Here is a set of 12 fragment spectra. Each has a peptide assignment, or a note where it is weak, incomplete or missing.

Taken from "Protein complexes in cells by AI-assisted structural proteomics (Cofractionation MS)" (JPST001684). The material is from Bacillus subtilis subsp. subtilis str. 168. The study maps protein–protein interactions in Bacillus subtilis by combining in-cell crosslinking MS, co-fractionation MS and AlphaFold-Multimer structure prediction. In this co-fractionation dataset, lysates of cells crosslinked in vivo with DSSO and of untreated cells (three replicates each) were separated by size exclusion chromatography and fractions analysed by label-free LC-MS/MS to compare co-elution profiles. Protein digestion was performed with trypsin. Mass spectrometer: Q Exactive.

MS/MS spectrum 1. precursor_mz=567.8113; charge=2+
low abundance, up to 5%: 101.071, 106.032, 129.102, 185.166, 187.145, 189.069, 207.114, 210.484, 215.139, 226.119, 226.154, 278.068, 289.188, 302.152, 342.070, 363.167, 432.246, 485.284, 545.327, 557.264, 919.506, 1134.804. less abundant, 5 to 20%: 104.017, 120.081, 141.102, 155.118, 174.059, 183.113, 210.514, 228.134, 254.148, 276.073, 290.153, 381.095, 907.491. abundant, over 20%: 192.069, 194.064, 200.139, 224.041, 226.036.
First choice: NISFQLE(me)AAK
Assignment confidence: about even, 40%
Other candidates: none
Annotated peaks:
m/z 289.19: y3
m/z 432.25: y4
m/z 545.33: y5
m/z 907.49: y8
m/z 228.13: b2
m/z 129.10: y1-H2O
m/z 200.14: a2
m/z 363.17: internal SFQ
m/z 101.07: imm Q
m/z 120.08: imm F

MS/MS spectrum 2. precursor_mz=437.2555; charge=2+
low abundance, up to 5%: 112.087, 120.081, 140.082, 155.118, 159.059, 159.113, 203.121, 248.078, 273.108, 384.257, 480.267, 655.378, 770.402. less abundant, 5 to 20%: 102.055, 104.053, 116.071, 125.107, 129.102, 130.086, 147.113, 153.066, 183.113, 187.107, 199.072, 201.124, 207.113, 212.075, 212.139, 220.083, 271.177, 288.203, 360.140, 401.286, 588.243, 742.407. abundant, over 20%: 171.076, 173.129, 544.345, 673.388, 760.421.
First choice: LSEE(me)LLR
Assignment confidence: highly likely, 90%
Other candidates: none
Modifications: methylation on E4; Elemental formula: C38H68N10O13; Explained intensity: 54%
Annotated peaks:
m/z 288.20: y2
m/z 401.29: y3
m/z 544.35: y4
m/z 673.39: y5
m/z 760.42: y6
m/z 201.12: b2
m/z 271.18: y2-NH3
m/z 384.26: y3-NH3
m/z 655.38: y5-H2O
m/z 742.41: y6-H2O
m/z 183.11: b2-H2O
m/z 173.13: a2
m/z 273.11: internal EE(me)
m/z 360.14: internal SEE(me)
m/z 102.06: imm E
m/z 112.09: imm R-NH3

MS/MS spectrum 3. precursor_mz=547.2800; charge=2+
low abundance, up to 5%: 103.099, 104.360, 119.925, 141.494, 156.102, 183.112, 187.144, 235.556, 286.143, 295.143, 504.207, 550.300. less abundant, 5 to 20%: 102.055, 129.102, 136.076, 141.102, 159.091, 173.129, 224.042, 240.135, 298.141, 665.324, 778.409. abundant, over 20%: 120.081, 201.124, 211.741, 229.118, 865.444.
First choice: unassigned

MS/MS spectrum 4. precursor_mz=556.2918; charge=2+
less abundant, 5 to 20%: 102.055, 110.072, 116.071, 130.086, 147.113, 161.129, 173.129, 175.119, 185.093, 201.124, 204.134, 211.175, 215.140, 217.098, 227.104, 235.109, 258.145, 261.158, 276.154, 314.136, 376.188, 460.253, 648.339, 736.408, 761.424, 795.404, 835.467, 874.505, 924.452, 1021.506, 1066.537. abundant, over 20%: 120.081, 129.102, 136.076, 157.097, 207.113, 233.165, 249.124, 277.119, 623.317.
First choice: unknown

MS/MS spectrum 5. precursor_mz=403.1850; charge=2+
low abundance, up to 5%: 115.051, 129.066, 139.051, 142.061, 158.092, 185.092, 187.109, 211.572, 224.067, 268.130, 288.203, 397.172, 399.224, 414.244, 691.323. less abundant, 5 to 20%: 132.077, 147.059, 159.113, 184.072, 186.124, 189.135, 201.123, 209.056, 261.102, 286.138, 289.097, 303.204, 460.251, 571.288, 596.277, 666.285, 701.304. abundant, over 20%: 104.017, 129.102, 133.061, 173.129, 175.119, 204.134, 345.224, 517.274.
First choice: NC[+71.0371]GN[+0.9840]GLR
Assignment confidence: highly likely, 90%
Other candidates: none
Annotated peaks:
m/z 175.12: y1
m/z 288.20: y2
m/z 345.22: y3
m/z 460.25: y4
m/z 517.27: y5
m/z 691.32: y6
m/z 289.10: b2
m/z 158.09: y1-NH3
m/z 261.10: a2
m/z 286.14: internal N[+0.9840]GL

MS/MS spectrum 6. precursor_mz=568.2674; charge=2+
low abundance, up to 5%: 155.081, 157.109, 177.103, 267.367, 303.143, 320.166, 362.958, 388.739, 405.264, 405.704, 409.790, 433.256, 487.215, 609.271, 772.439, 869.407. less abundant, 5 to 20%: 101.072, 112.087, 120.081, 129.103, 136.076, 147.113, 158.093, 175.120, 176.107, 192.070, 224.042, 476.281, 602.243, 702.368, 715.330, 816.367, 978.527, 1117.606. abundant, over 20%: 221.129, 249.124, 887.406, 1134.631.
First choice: TFATLDN(-nh3)NEK
Assignment confidence: less likely, 35%
Other candidates: TFATLDNN(-nh3)EK (less likely, 35%)
Annotated peaks, taking the likeliest candidate:
m/z 147.11: y1
m/z 487.22: y4
m/z 602.24: y5
m/z 715.33: y6
m/z 816.37: y7
m/z 887.41: y8
m/z 249.12: b2
m/z 320.17: b3
m/z 129.10: y1-H2O
m/z 869.41: y8-H2O
m/z 221.13: a2
m/z 120.08: imm F

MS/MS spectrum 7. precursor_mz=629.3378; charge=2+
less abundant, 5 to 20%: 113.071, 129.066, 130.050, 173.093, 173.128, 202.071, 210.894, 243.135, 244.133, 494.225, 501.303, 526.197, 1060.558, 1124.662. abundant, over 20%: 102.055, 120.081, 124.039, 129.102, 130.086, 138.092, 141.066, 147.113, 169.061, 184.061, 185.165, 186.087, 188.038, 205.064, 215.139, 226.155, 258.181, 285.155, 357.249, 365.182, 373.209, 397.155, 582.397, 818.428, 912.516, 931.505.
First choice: not identified

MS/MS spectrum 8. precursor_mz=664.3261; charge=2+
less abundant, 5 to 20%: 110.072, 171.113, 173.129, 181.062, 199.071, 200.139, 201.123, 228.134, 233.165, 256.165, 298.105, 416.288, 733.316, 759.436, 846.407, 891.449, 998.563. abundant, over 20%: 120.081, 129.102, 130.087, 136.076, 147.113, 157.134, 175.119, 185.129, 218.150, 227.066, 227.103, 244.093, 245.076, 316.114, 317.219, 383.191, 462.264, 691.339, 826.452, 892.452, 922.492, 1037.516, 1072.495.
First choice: ALAPEIVGEEHY
Assignment confidence: about even, 45%
Other candidates: none
Annotated peaks:
m/z 733.32: y6
m/z 846.41: y7
m/z 1072.50: y9
m/z 185.13: b2
m/z 256.17: b3
m/z 157.13: a2
m/z 298.11: internal GEE-H2O
m/z 316.11: internal GEE
m/z 110.07: imm H
m/z 136.08: imm Y

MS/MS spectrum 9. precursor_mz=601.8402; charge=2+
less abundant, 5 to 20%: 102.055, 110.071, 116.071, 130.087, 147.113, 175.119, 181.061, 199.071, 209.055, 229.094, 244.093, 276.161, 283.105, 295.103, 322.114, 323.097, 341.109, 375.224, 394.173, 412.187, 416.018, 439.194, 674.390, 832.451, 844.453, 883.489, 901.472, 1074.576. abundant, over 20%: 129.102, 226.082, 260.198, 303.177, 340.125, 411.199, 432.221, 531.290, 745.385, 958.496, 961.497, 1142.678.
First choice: KLESAGVIE(me)SR
Assignment confidence: less likely, 30%
Other candidates: none
Annotated peaks:
m/z 175.12: y1
m/z 674.39: y6
m/z 832.45: y8
m/z 961.50: y9
m/z 1074.58: y10
m/z 102.06: imm E

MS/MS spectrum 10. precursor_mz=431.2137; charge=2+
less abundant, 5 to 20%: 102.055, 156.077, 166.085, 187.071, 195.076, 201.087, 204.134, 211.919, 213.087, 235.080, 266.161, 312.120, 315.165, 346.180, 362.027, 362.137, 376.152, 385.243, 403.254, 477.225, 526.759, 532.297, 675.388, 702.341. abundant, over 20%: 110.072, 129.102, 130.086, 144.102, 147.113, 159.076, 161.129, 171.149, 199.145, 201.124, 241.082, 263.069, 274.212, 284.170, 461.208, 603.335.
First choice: EEAEE(me)LK
Assignment confidence: about even, 45%
Other candidates: none
Annotated peaks:
m/z 147.11: y1
m/z 403.25: y3
m/z 532.30: y4
m/z 603.34: y5
m/z 129.10: y1-H2O
m/z 130.09: y1-NH3
m/z 385.24: y3-H2O
m/z 241.08: b2-H2O
m/z 312.12: b3-H2O
m/z 102.06: a1

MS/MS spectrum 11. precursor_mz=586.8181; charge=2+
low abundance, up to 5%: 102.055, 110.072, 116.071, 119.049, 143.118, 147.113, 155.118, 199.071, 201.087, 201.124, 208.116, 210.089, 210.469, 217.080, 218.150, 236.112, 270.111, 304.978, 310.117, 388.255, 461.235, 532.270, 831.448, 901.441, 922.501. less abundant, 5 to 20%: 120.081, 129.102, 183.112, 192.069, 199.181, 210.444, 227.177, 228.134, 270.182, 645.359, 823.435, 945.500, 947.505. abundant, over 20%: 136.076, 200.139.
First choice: NLNSVLAGNE(me)K
Assignment confidence: more likely than not, 70%
Other candidates: none
Annotated peaks:
m/z 147.11: y1
m/z 461.24: y4
m/z 532.27: y5
m/z 645.36: y6
m/z 831.45: y8
m/z 945.50: y9
m/z 228.13: b2
m/z 129.10: y1-H2O
m/z 200.14: a2

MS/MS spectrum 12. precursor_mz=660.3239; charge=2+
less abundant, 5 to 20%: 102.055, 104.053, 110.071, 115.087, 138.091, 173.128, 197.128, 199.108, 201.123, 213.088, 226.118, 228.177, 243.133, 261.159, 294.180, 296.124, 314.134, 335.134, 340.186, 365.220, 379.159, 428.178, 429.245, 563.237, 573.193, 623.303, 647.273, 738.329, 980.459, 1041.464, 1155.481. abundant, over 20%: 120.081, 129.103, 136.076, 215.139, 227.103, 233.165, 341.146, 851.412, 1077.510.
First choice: not identified